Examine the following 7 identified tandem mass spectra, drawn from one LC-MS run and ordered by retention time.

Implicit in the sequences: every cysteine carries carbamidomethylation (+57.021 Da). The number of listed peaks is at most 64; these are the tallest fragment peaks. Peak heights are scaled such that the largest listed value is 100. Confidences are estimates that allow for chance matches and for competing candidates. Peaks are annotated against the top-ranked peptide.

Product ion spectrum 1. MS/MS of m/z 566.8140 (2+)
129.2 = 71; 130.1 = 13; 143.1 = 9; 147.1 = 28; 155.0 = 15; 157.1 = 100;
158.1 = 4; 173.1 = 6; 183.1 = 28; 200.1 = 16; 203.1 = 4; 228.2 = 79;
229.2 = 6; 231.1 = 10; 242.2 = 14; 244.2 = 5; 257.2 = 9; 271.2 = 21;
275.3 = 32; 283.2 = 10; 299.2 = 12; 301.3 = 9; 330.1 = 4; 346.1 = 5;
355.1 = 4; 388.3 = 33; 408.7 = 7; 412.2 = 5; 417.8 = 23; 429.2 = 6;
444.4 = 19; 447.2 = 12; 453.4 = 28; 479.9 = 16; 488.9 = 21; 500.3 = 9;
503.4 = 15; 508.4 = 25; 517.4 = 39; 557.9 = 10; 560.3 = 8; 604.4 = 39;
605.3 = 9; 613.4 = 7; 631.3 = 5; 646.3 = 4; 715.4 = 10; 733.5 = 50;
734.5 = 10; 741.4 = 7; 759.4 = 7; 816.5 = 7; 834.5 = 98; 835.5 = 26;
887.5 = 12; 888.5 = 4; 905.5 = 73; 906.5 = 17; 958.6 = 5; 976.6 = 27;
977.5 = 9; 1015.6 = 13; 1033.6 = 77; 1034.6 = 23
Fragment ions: y1+ +K 147.1, y2+ +K 275.3, y3+ +L 388.3, y4+ +D 503.4, y5+ +T 604.4, y6+ +E 733.5, y7+ +T 834.5, y7++ 417.8, y8+ +A 905.5, y8++ 453.4, y9+ +A 976.6, y9++ 488.9, y10+ +G 1033.6, y10++ 517.4, b2+ +VG 157.1, b3+ +A 228.2, b4+ +A 299.2, y2-H2O+ 257.2, y6-H2O+ 715.4, y7-H2O+ 816.5, y8-H2O++ 444.4, y9-H2O++ 479.9, y10-H2O+ 1015.6, y10-H2O++ 508.4, a2+ 129.2, a3+ 200.1, a4+ 271.2, prec-H2O++ 557.9, y5+ isotope 605.3, y6+ isotope 734.5, y7+ isotope 835.5, y8+ isotope 906.5, y9+ isotope 977.5, y10+ isotope 1034.6
Likeliest peptide: VGAATETDLKK 99%
Modified residues: none
Monoisotopic mass: 1131.6136 Da
Mass error: -0.1 ppm
Share of listed intensity explained: 82%
Stretches of unproven order: none

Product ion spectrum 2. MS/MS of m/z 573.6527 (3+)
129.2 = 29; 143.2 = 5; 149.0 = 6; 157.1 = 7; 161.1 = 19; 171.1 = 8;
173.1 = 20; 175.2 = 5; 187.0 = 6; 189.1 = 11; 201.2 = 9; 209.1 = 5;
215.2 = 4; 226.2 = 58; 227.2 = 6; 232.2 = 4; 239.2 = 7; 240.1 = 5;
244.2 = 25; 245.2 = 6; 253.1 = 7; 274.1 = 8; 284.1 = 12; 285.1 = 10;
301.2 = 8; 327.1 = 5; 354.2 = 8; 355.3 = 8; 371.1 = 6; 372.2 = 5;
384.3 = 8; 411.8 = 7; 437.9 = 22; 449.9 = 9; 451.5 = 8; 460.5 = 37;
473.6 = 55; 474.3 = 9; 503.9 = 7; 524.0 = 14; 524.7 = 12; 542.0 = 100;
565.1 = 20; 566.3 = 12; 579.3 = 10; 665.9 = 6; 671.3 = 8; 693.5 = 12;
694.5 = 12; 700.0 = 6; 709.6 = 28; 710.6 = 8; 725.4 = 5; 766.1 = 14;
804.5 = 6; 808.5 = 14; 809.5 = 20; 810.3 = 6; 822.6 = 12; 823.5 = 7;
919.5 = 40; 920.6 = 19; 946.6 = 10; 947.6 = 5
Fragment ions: y2+ +PK 244.2, y6+ 725.4, y7+ +P 822.6, y7++ 411.8, y8+ +P 919.5, y8++ 460.5, y9++ +K 524.7, y13++ 709.6, y13+++ 473.6, y14++ +L 766.1, y15++ +S 809.5, b2+ +TS 189.1, y1-H2O+ 129.2, y2-H2O+ 226.2, y7-H2O+ 804.5, b2-H2O+ 171.1, b3-H2O+ 284.1, a2+ 161.1, a3+ 274.1, y7+ isotope 823.5, y8+ isotope 920.6
Likeliest peptide: TSLSGEPKPPPQKQPK 99%
Modified residues: none
Monoisotopic mass: 1717.9363 Da
Mass error: -0.0 ppm
Share of listed intensity explained: 49%
Stretches of unproven order: S4-P7, P11-Q14, P15-K16

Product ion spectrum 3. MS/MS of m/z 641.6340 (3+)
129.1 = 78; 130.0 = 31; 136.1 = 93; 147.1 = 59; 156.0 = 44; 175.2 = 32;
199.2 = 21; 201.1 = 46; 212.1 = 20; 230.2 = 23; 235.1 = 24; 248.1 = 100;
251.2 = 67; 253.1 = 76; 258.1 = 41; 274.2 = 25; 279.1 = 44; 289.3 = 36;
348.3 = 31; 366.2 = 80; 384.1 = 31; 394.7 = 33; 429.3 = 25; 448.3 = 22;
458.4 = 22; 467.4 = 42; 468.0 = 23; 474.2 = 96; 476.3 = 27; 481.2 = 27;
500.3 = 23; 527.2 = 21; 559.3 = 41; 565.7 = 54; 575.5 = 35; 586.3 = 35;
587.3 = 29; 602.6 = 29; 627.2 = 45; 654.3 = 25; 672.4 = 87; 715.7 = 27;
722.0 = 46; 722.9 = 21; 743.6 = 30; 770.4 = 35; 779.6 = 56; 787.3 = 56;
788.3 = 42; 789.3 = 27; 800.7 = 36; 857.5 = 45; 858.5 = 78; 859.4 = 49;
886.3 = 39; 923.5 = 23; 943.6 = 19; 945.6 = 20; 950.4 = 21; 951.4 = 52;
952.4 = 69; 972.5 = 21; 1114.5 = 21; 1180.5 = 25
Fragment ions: y1+ +K 147.1, y5+ 559.3, y6+ +I 672.4, b2+ +DN 230.2, b4+ +ML 474.2, y1-H2O+ 129.1, b2-H2O+ 212.1
Likeliest peptide: DNMLEFCDPEIVEALK 90%
Modified residues: only the fixed ones
Monoisotopic mass: 1921.8802 Da
Mass error: +0.0 ppm
Share of listed intensity explained: 16%
Stretches of unproven order: D1-N2, M3-L4, E5-E10, V12-L15

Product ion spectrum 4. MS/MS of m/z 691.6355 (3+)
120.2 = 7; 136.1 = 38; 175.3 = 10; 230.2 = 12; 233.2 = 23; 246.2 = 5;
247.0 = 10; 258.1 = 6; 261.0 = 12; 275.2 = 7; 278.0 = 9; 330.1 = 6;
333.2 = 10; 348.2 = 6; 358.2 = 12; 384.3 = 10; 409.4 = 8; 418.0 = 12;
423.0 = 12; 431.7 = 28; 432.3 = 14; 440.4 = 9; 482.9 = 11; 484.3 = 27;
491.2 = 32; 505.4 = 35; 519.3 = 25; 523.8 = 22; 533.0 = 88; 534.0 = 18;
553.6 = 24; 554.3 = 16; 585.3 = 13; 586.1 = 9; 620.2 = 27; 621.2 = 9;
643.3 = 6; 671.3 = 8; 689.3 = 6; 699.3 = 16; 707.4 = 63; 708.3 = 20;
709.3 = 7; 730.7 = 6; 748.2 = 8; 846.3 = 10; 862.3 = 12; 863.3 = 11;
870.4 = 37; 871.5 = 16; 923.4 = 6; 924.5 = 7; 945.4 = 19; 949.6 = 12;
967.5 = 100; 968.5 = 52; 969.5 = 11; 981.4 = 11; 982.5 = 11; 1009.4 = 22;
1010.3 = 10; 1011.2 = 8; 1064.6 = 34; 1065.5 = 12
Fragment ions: y1+ +R 175.3, y3+ +TG 333.2, y5+ +GE 519.3, y6+ +T 620.2, y7+ +S 707.4, y8+ +Y 870.4, y9+ +P 967.5, y9++ 484.3, y10+ +P 1064.6, y10++ 533.0, b4+ 585.3, b5+ +Y 748.2, b6+ +N 862.3, b6++ 431.7, b7+ +F 1009.4, b7++ 505.4, b8++ +P 553.6, y7-H2O+ 689.3, y10-H2O++ 523.8, a7+ 981.4, immonium F 120.2, immonium Y 136.1, y6+ isotope 621.2, y7+ isotope 708.3, y8+ isotope 871.5, y9+ isotope 968.5, b7+ isotope 1010.3, y10+ isotope 1065.5
Likeliest peptide: YM[Oxidation]HHYNFPPYSTGETGR 99%
Modified residues: oxidation on M2
Monoisotopic mass: 2071.8847 Da
Mass error: +0.0 ppm
Share of listed intensity explained: 66%
Stretches of unproven order: Y1-H4, G13-E14, T15-G16

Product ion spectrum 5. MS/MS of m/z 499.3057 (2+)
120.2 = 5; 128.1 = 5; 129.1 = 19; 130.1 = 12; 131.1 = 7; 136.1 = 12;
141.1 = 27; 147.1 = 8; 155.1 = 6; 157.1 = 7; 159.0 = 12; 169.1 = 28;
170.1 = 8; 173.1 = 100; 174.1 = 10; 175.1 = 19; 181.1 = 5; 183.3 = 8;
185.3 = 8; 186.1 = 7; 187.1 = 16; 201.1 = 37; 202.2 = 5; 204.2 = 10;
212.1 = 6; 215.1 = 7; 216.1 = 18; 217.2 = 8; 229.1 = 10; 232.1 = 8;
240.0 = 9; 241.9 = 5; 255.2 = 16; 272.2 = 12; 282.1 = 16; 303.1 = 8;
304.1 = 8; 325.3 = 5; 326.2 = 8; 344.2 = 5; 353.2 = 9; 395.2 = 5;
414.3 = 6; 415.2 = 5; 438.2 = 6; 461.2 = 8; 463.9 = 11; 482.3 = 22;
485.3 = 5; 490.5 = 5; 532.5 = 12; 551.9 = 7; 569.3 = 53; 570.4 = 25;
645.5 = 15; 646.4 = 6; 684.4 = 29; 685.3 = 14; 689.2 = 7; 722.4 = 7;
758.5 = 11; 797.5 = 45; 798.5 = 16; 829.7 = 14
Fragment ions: y1+ +K 147.1, y2+ +G 204.2, y3+ +V 303.1, y6+ +ASA 532.5, y7+ +L 645.5, y8+ +L 758.5, y9+ +A 829.7, y10++ +P 463.9, b2+ +AP 169.1, b3+ +A 240.0, b4+ +L 353.2, y1-H2O+ 129.1, y2-NH3+ 187.1, a2+ 141.1, a3+ 212.1, a4+ 325.3, prec-H2O++ 490.5, y7+ isotope 646.4
Likeliest peptide: APALLASAVGK 99%
Modified residues: none
Monoisotopic mass: 996.5968 Da
Mass error: +0.1 ppm
Share of listed intensity explained: 25%
Stretches of unproven order: A6-A8

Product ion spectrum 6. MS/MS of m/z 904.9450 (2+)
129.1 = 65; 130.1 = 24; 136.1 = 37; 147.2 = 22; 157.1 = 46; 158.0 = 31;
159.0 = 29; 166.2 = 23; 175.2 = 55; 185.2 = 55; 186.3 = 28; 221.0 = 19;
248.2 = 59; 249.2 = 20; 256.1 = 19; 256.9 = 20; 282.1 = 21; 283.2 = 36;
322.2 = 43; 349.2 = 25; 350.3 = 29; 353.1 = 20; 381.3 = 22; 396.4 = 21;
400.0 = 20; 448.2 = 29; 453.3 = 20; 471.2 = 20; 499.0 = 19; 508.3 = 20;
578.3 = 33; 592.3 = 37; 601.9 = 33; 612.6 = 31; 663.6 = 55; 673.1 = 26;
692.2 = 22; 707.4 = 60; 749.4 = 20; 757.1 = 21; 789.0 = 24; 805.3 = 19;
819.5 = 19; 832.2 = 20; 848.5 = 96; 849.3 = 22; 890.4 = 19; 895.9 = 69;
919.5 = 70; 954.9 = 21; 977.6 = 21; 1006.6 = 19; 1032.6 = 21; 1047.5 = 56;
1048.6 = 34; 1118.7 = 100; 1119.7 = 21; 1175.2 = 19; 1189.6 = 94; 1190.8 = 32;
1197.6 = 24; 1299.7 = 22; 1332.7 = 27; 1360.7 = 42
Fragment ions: y1+ +R 175.2, y2+ +F 322.2, y3+ +W 508.3, y6+ +GAA 707.4, y8+ +PD 919.5, y10+ +GA 1047.5, y11+ +A 1118.7, y12+ +A 1189.6, y17++ 848.5, b4+ 396.4, b9+ 819.5, b10+ +A 890.4, y1-H2O+ 157.1, a6+ 592.3, prec-H2O++ 895.9, y10+ isotope 1048.6, y11+ isotope 1119.7
Likeliest peptide: LPQGSHAAGAPDGAAWFR 99%
Modified residues: none
Monoisotopic mass: 1807.8754 Da
Mass error: +0.0 ppm
Share of listed intensity explained: 40%
Stretches of unproven order: P2-G4, S5-H6, P11-D12, G13-A15

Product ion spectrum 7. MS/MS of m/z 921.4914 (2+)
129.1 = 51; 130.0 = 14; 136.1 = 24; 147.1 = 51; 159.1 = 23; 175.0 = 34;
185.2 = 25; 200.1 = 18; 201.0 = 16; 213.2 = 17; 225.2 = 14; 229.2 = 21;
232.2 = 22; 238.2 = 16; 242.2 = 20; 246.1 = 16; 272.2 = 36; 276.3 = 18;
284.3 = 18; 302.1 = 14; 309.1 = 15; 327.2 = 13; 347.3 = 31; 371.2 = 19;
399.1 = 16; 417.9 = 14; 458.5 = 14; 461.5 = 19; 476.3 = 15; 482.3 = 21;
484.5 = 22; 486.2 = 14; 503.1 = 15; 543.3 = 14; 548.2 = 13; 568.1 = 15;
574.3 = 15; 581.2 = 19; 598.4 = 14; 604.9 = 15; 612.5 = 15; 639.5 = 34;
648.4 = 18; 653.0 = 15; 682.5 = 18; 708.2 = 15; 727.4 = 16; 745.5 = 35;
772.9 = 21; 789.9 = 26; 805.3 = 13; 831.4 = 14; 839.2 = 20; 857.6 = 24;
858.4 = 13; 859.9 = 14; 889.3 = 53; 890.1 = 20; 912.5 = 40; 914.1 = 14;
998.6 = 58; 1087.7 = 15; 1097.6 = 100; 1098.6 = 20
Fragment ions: y1+ +K 147.1, y2+ +V 246.1, y3+ +T 347.3, y4+ +E 476.3, y6+ +TA 648.4, y7+ +P 745.5, y10+ +NEV 1087.7, b3+ +WIA 371.2, b4+ +D 486.2, b8+ 998.6, b9+ +V 1097.6, y1-H2O+ 129.1, y2-NH3+ 229.2, a2+ 272.2, prec-H2O++ 912.5, b9+ isotope 1098.6
Likeliest peptide: WIADRINEVPTAETVK 99%
Modified residues: none
Monoisotopic mass: 1840.9683 Da
Mass error: -0.0 ppm
Share of listed intensity explained: 38%
Stretches of unproven order: W1-A3, R5-I6, N7-E8, T11-A12

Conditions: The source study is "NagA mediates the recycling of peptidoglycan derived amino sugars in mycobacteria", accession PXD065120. The biological source of the sample is Mycolicibacterium smegmatis. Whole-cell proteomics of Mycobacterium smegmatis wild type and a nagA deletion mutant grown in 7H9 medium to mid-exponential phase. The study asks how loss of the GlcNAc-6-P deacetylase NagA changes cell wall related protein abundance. The sample: material: whole cells; medium: Middlebrook 7H9; time: mid-exponential phase (OD600 0.8); genotype: nagA deletion mutant. The peptides come from proteins digested with trypsin. Spectrometer: Orbitrap Fusion. Fragment masses are of low resolution, good to about 0.5 m/z.